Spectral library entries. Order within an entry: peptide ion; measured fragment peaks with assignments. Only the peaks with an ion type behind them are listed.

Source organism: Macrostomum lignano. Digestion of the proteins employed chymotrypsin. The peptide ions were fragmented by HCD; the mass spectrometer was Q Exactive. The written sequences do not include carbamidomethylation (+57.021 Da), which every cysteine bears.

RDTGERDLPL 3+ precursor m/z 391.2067
229.155 86 y2
272.135 32 b2
358.178 22 b6^2
406.685 15 b7-H2O^2
407.177 26 b7-NH3^2
415.691 999 b7^2
472.233 233 b8^2
559.247 19 b5
Match confidence: 99%

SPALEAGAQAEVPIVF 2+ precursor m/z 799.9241
102.055 183 imm E
120.081 313 imm F
166.086 369 y1
256.129 197 b3
265.155 999 y2
475.291 603 y4
498.255 233 b5
569.294 208 b6
825.412 345 b9
896.444 219 b10
1025.492 418 b11
1124.554 206 b12
Match confidence: 99%